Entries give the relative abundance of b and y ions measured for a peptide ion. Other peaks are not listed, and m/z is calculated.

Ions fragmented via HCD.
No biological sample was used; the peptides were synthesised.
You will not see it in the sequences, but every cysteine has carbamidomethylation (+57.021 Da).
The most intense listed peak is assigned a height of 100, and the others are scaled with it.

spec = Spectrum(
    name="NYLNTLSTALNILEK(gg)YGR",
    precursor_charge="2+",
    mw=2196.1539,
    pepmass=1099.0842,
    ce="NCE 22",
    productMz=np.array([175.119, 232.140, 278.114, 391.198, 395.204, 505.241, 606.288, 637.342, 719.372, 766.384, 806.404, 846.968, 879.468, 903.989, 907.452, 960.531, 978.489, 992.552, 1042.063, 1091.573, 1106.595, 1205.616, 1219.679, 1290.716, 1318.700, 1391.764, 1431.784, 1478.796, 1560.827, 1591.880, 1692.928, 1802.965, 1806.971, 1966.028]),
    rel=np.array([9, 31, 15, 27, 32, 16, 28, 35, 41, 41, 14, 6, 51, 38, 8, 58, 17, 25, 37, 32, 78, 10, 57, 50, 28, 44, 11, 100, 10, 30, 14, 8, 11, 7]),
    ann=["y1", "y2", "b2", "b3", "y3", "b4", "b5", "y4", "b6", "y5", "b7", "y14++", "y6", "y15++", "b8", "y16++", "b9", "y7", "y17++", "b10", "y8", "b11", "y9", "y10", "b12", "y11", "b13", "y12", "b14", "y13", "y14", "b15", "y15", "b16"]
)

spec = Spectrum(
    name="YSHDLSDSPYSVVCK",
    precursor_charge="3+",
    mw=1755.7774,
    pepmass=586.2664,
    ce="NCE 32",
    productMz=np.array([136.075, 147.113, 251.103, 296.660, 307.143, 388.162, 406.212, 409.669, 426.718, 453.185, 470.234, 501.712, 503.188, 505.280, 583.243, 592.312, 616.273, 626.759, 676.294, 703.305, 755.376, 818.332, 852.428, 905.364, 939.460, 1002.416, 1165.480, 1252.512]),
    rel=np.array([23, 11, 5, 1, 73, 9, 58, 7, 56, 13, 5, 14, 22, 34, 2, 100, 21, 3, 1, 13, 54, 25, 42, 53, 4, 1, 2, 2]),
    ann=["Imm-Y", "y1", "b2", "y5++", "y2", "b3", "y3", "b7++", "y7++", "b8++", "y8++", "b9++", "b4", "y4", "b10++", "y5", "b5", "b11++", "b12++", "b6", "y6", "b7", "y7", "b8", "y8", "b9", "b10", "b11"]
)

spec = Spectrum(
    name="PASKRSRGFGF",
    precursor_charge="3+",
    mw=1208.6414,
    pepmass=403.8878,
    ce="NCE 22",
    productMz=np.array([166.086, 169.097, 223.108, 477.767, 521.283, 522.789, 556.802]),
    rel=np.array([5, 7, 1, 2, 48, 7, 100]),
    ann=["y1", "b2", "y2", "y8++", "y9++", "b10++", "y10++"]
)

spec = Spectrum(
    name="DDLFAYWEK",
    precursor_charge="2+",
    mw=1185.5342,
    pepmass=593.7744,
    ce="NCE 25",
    productMz=np.array([147.113, 231.061, 276.155, 344.145, 422.205, 462.235, 478.747, 491.214, 562.251, 625.298, 696.335, 725.314, 843.404, 956.488]),
    rel=np.array([6, 36, 7, 52, 3, 15, 10, 9, 6, 32, 88, 2, 100, 19]),
    ann=["y1", "b2", "y2", "b3", "y6++", "y3", "y7++", "b4", "b5", "y4", "y5", "b6", "y6", "y7"]
)

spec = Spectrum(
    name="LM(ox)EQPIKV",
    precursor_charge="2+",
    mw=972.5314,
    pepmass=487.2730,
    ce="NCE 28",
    productMz=np.array([118.086, 246.181, 261.127, 359.265, 390.169, 428.733, 430.731, 456.318, 518.228, 584.377, 615.281, 713.419, 728.365, 856.460, 860.455]),
    rel=np.array([7, 98, 52, 4, 19, 8, 19, 80, 59, 10, 21, 100, 55, 4, 56]),
    ann=["y1", "y2", "b2", "y3", "b3", "b7++", "y7++", "y4", "b4", "y5", "b5", "y6", "b6", "b7", "y7"]
)

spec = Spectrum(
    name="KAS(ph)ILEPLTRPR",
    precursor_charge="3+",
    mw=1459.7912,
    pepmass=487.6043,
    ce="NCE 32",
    productMz=np.array([175.119, 200.139, 272.172, 370.232, 434.754, 491.296, 529.320, 547.838, 631.337, 642.405, 739.457, 868.500, 981.584]),
    rel=np.array([10, 23, 10, 100, 18, 39, 7, 41, 3, 2, 29, 6, 4]),
    ann=["y1", "b2", "y2", "y6++", "y7++", "y8++", "y4", "y9++", "y10++", "y5", "y6", "y7", "y8"]
)

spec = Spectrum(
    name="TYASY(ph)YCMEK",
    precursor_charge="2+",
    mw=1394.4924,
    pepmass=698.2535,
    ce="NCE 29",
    productMz=np.array([147.113, 265.118, 276.155, 336.155, 407.196, 530.679, 566.198, 567.227, 647.730, 730.290, 973.320, 1060.352, 1131.389, 1294.452]),
    rel=np.array([4, 53, 3, 11, 9, 11, 15, 15, 4, 21, 19, 56, 100, 1]),
    ann=["y1", "b2", "y2", "b3", "y3", "y7++", "y8++", "y4", "y9++", "y5", "y6", "y7", "y8", "y9"]
)

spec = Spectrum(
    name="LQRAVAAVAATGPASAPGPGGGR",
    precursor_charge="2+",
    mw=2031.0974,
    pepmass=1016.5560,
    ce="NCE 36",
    productMz=np.array([175.119, 242.150, 398.251, 443.236, 469.288, 568.357, 597.310, 668.347, 710.431, 809.499, 895.985, 923.469, 951.573, 960.014, 980.491, 1052.621, 1081.538, 1109.643, 1152.576, 1223.613, 1322.681, 1364.765, 1393.718, 1435.802, 1464.755, 1563.824, 1634.861]),
    rel=np.array([20, 34, 47, 21, 24, 19, 100, 19, 21, 32, 31, 29, 33, 22, 65, 23, 41, 21, 66, 95, 64, 33, 46, 86, 56, 34, 59]),
    ann=["y1", "b2", "b3", "y5", "b4", "b5", "y7", "y8", "b7", "b8", "y21++", "y11", "b10", "y22++", "y12", "b11", "y13", "b12", "y14", "y15", "y16", "b15", "y17", "b16", "y18", "y19", "y20"]
)

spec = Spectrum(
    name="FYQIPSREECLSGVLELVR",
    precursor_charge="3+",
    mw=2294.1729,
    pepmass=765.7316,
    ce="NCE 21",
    productMz=np.array([175.119, 274.187, 311.139, 387.271, 436.764, 439.198, 493.306, 516.314, 552.282, 573.321, 575.780, 629.398, 655.795, 712.337, 728.466, 755.853, 784.364, 785.488, 823.930, 833.898, 872.457, 890.440, 928.999, 954.962, 985.604, 993.028, 1011.504, 1074.560, 1145.635]),
    rel=np.array([3, 3, 11, 2, 2, 37, 1, 7, 18, 1, 2, 13, 8, 9, 3, 9, 4, 12, 2, 6, 100, 3, 22, 2, 2, 21, 1, 1, 1]),
    ann=["y1", "y2", "b2", "y3", "y8++", "b3", "y9++", "y4", "b4", "y10++", "b9++", "y5", "b10++", "b11++", "y6", "b12++", "b13++", "y7", "y14++", "b14++", "y15++", "b15++", "y16++", "b16++", "y9", "y17++", "b17++", "y18++", "y10"]
)